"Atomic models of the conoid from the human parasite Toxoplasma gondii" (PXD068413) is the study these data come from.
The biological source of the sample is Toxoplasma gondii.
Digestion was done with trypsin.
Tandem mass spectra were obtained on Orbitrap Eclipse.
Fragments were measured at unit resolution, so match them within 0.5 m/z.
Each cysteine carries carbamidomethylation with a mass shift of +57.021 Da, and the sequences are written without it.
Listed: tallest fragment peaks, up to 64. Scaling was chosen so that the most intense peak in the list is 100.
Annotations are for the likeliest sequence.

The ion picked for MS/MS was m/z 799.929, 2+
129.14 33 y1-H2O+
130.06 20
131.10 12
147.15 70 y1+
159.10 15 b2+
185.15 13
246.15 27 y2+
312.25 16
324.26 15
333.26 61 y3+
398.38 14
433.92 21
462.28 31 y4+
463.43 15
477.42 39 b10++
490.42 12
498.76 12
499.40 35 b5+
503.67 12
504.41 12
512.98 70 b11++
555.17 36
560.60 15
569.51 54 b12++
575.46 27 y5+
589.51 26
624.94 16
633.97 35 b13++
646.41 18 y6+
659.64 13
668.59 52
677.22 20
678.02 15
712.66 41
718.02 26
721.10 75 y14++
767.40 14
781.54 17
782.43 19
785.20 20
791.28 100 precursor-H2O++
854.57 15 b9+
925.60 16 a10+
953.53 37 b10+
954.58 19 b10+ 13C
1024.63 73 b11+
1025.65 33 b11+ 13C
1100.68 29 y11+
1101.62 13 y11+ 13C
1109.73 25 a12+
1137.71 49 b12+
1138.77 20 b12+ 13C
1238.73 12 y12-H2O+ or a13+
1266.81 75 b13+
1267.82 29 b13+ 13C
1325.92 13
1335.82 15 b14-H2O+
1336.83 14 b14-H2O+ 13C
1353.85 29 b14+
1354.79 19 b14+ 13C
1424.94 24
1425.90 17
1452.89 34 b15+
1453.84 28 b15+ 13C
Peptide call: SAPSRPSGNVALESVK (99%)
PTMs: none
Molecular formula: C67H115N21O24
Calculated monoisotopic mass: 1597.8424 Da
Explained intensity: 69%
Cleavages seen: 9 of 15
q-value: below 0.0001
Protein's organism: Toxoplasma gondii